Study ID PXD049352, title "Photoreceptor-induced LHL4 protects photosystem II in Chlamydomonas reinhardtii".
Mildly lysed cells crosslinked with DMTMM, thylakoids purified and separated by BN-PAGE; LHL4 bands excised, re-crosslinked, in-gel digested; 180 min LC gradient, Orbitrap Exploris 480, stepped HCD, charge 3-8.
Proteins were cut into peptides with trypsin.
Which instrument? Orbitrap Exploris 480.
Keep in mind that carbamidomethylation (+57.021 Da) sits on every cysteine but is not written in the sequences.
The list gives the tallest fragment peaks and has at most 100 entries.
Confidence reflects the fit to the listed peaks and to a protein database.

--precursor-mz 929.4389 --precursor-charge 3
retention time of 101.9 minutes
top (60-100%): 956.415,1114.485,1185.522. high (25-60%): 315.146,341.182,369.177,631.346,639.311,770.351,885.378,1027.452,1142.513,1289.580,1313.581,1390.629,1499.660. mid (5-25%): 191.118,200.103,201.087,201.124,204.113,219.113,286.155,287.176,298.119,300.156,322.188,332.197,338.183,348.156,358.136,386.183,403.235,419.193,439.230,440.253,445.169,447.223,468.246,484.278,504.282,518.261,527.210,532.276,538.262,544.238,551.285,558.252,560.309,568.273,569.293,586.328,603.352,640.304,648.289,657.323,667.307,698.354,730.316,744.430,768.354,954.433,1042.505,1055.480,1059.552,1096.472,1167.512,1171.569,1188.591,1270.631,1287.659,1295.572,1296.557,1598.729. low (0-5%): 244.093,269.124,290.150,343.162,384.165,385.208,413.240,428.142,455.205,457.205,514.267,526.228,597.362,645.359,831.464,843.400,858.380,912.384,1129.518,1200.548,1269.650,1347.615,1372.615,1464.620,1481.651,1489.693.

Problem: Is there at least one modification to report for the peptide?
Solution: No, none to report.

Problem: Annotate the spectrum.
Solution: y2 +YR = 338.183, y3 +T = 439.230, y4 +E = 568.273, y5 +A = 639.311, y6 +M = 770.351, y7 +D = 885.378, y8 +A = 956.415, y9 +A = 1027.452, y10 +S = 1114.485, y11 +A = 1185.522, y12 +Q = 1313.581, y13 +W = 1499.660, y14 +V = 1598.729, b3 +LAF = 332.197, b4 +A = 403.235, b5 +E = 532.276, b6 +V = 631.346, b7 +L = 744.430, b8 +S = 831.464, b10 +NN = 1059.552, b11 +E = 1188.591, b12 +V = 1287.659, y10-H2O = 1096.472, y11-H2O = 1167.512, y12-H2O = 1295.572, y12-NH3 = 1296.557, y12-H2O^2 = 648.289, y13-H2O = 1481.651, b5-H2O = 514.267, b11-NH3 = 1171.569, b12-H2O = 1269.650, b12-NH3 = 1270.631, a5 = 504.282, a6 = 603.352, internal-AF-CO = 191.118, internal-QA = 200.103, internal-AE = 201.087, internal-LS = 201.124, internal-AF = 219.113, internal-NE = 244.093, internal-VW = 286.155, internal-AFA = 290.150, internal-AEV = 300.156, internal-WQ = 315.146, internal-NEV = 343.162, internal-FAE = 348.156, internal-NNE = 358.136, internal-WQA = 386.183, internal-AEVL = 413.240, internal-AFAE = 419.193, internal-SNNE = 445.169, internal-FAEV = 447.223, internal-NNEV = 457.205

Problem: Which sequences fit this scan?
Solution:
* LAFAEVLSNNEVWQASAADMAETYR, probability 0.99

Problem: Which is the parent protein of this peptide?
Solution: NmrA-like domain-containing protein (CHLRE_02g142146v5, A8JDK2), residues 307 to 331.

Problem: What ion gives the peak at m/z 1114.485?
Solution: The ion at m/z 1114.485 is y10, corresponding to the last 10 residues (SAADMAETYR), charge 1+.

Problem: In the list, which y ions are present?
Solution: y2, y3, y4, y5, y6, y7, y8, y9, y10, y11, y12, y13 and y14.